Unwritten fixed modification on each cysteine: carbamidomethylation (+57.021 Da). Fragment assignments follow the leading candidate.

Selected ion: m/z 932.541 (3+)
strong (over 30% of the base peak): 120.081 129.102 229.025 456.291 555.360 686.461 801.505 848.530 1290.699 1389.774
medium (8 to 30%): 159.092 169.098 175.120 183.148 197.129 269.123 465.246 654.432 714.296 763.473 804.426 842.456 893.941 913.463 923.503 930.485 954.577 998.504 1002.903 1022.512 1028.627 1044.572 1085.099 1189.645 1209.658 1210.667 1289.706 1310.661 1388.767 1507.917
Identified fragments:
* 120.08 = F immonium
* 175.12 = y1
* 269.12 = int PGN
* 456.29 = y4
* 465.25 = int PGNPV
* 555.36 = y5
* 654.43 = y6
* 686.46 = b6
* 801.51 = y7
* 954.58 = b9
* 1028.63 = y9
* 1210.67 = b23-NH3^2+
* 1289.71 = y11
* 1290.70 = y11 isotope
* 1388.77 = y12
* 1389.77 = y12 isotope
First choice: KIIFALPGNPVSAVVTCNLFVVPALR
Assignment confidence: 90%
Mods: only the fixed ones | Elemental formula: C131H215N33O32S | Share of listed intensity explained: 48% | Backbone bonds with an ion: 10 of 25 | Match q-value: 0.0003 | Taxon: Homo sapiens

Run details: Sample origin: Homo sapiens. Protein digestion was performed with Lys-N. Acquired on Orbitrap Eclipse with HCD.